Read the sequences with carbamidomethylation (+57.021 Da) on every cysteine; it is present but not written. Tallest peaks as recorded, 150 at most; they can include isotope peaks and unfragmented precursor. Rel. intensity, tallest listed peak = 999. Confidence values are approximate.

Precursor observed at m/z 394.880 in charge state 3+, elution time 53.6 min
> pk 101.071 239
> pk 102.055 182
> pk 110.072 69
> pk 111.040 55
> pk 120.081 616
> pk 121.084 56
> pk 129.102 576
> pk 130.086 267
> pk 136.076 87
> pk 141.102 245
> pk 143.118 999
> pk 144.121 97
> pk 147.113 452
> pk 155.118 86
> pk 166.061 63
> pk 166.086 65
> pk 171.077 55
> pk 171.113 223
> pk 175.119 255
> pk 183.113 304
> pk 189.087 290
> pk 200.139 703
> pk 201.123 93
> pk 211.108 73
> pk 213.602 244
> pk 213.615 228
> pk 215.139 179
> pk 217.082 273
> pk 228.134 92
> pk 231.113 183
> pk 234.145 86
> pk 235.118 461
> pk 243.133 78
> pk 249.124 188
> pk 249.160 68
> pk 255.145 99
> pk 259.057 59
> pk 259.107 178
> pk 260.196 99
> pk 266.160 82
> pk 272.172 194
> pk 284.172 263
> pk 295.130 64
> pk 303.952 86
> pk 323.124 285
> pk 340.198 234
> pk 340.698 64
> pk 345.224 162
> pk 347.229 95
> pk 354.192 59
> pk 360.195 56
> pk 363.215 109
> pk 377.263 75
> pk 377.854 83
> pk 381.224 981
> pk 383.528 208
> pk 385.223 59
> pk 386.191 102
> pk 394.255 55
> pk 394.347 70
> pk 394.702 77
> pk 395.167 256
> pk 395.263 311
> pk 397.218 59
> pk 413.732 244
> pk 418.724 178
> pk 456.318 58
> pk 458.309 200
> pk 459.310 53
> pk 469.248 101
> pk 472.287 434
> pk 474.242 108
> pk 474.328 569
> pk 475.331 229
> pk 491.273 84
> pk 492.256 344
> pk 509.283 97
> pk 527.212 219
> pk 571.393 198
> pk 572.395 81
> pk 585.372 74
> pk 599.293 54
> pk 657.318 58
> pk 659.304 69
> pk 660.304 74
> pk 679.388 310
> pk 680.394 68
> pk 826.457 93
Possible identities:
  NLEFGLQPHK (firm)
Formula: C54H83N15O15 | Theoretical neutral mass: 1181.6193 Da | Matched intensity: 39% | Bonds covered: 7 of 9 | Protein's organism: Mus musculus | Neutral mass: 1181.618 Da | Order not shown by the fragments: N1-L2, G5-L6
Annotated peaks:
y3: 381.224
a2: 200.139
F immonium: 120.081
y1-H2O: 129.102
y1: 147.113
y4-NH3: 492.256
y6: 679.388
y1-NH3: 130.086
y2: 284.172
y7^2+: 413.732
Q immonium: 101.071
y6^2+: 340.198
E immonium: 102.055
y3-H2O: 363.215
y8-H2O^2+: 469.248
y4^2+: 255.145
y4: 509.283
y7: 826.457
b2: 228.134
y4-H2O: 491.273
y2-H2O: 266.160
b2-NH3: 211.108
H immonium: 110.072
y6 iso1: 680.394
y6^2+ iso1: 340.698
b6-NH3: 657.318
F immonium iso1: 121.084

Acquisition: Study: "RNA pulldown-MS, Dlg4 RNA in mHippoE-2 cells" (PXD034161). Source species: Mus musculus. Recorded for this sample: strain: mHippoE-2; material: hippocampal cell line lysate; extract: RNA pulldown, streptavidin-agarose, biotin elution. Protein cleavage by trypsin. Instrument: Q Exactive HF.